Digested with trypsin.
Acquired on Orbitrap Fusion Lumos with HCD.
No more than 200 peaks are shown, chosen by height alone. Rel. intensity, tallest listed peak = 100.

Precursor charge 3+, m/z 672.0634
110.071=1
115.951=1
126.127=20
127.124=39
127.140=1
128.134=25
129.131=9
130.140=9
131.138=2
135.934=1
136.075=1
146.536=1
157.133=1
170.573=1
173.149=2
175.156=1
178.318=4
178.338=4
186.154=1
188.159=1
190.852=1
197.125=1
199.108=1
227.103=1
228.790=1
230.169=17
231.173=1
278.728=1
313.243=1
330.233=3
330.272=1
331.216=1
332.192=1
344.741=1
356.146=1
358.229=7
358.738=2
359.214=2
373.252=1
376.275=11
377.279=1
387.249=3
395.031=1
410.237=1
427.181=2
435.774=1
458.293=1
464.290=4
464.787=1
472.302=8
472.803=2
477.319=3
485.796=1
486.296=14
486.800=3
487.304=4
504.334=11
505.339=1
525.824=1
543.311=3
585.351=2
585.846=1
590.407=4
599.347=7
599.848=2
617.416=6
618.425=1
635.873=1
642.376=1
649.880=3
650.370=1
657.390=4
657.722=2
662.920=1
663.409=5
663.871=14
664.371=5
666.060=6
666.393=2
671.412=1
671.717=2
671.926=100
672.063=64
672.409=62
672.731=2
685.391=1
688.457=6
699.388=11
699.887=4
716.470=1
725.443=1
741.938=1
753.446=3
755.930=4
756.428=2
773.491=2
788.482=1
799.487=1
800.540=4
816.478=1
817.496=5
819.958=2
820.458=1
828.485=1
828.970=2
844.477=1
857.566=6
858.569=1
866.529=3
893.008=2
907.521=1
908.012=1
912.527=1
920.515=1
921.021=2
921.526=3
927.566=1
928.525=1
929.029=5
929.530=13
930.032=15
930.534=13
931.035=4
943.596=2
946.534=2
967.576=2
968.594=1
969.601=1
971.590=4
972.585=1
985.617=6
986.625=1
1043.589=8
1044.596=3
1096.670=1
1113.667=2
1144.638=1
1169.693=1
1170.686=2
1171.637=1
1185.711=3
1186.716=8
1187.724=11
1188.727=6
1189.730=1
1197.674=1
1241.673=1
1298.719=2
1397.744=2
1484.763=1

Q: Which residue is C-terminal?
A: Lysine, symbol K.

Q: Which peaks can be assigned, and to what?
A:
376.275  y1 +K[TMT6plex]
504.334  y2 +Q
617.416  y3 +I
688.457  y4 +A
817.496  y5 +E
946.534  y6 +E
1043.589  y7 +P
1144.638  y8 +T
1241.673  y9 +P
1298.719  y10 +G
828.485  y11²⁺ +K[TMT6plex]
359.214  b1 +[TMT6plex]-E
716.470  b2 +K[TMT6plex]
358.738  b2²⁺
773.491  b3 +G
387.249  b3²⁺
435.774  b4²⁺ +P
971.590  b5 +T
486.296  b5²⁺
1197.674  b7 +PE
599.347  b7²⁺
663.871  b8²⁺ +E
699.388  b9²⁺ +A
755.930  b10²⁺ +I
819.958  b11²⁺ +Q
799.487  y5-H2O
928.525  y6-H2O
525.824  b6-H2O²⁺
331.216  a1
943.596  a5
1169.693  a7
666.060  precursor-H2O³⁺
672.063  precursor³⁺
199.108  PT internal
227.103  PE internal
356.146  PEE internal
427.181  PEEA internal
230.169  cleaved tag
126.127  tag reporter
127.124  tag reporter
128.134  tag reporter
129.131  tag reporter
130.140  tag reporter
131.138  tag reporter
231.173  cleaved tag+i
377.279  y1+i
486.800  b5²⁺+i
505.339  y2+i
599.848  b7²⁺+i
618.425  y3+i
664.371  b8²⁺+i
666.393  precursor-H2O³⁺+i
699.887  b9²⁺+i
756.428  b10²⁺+i
820.458  b11²⁺+i
1044.596  y7+i

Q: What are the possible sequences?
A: [TMT6plex]-EK[TMT6plex]GPTPEEAIQK[TMT6plex], very high, 99%
Apparently also in the isolation window: [TMT6plex]-QQGPILTK[TMT6plex] [z=2] - y2 477.319, b3 543.311, y3 590.407, b5 753.446, y5 800.540, y6 857.566, b6 866.529, b7 967.576, y7 985.617